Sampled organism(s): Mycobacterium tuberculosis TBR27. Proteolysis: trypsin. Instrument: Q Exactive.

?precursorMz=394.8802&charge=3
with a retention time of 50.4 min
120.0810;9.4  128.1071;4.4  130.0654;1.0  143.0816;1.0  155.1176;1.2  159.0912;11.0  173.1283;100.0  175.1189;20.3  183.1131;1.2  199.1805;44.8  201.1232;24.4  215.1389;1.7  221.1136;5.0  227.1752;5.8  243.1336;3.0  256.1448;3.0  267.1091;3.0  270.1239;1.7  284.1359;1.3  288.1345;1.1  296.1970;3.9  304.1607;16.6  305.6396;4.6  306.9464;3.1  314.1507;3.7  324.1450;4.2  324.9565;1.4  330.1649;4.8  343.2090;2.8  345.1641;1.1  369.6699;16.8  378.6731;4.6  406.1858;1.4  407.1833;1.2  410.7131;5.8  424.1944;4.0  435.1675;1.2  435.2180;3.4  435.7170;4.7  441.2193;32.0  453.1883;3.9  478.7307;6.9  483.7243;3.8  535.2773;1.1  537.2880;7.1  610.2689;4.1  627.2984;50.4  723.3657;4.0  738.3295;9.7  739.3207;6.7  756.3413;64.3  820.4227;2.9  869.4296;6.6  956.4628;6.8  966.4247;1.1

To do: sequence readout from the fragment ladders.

The 3+ precursor at m/z 394.8802 corresponds to a neutral mass of 1181.619 Da.

y ladder, starting at 19.018 for water plus a proton, read from the C-terminus:
y1 175.1189: +156.1011 = R
y2 304.1607: +129.0418 = E
y3 441.2193: +137.0586 = H
y4 627.2984: +186.0791 = W
y5 756.3413: +129.0429 = E
y6 869.4296: +113.0883 = L/I
y7 956.4628: +87.0332 = S
Interval from the last y ion to the full peptide (MH+): 226.16 = tentatively L/I + L/I

From these steps alone: [gap 226.16]SLEWHER. Each L may be isoleucine.

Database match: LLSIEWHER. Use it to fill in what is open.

226.16: LL, 226.168 by calculation
The whole peptide comes to 1181.619 Da, against 1181.619 measured.

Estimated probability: 0.99
Fragment matches:
int LS-CO 173.13
y5 756.34
y4 627.30
a2 199.18
y3 441.22
int LS 201.12
y1 175.12
y5-H2O^2+ 369.67
y2 304.16
Imm-W 159.09
y5-H2O 738.33
y7^2+ 478.73
y7 956.46
y5-NH3 739.32
y6 869.43
b2 227.18
y3^2+ 221.11
int SIE 330.16
y5^2+ 378.67
y4-NH3^2+ 305.64
int WH 324.15
y4-NH3 610.27
y3-NH3 424.19
int EWH 453.19
b3-H2O 296.20
y4^2+ 314.15
y6^2+ 435.22
int HE 267.11
int IE 243.13
int IE-CO 215.14
int LS-H2O 183.11
y8^2+ 535.28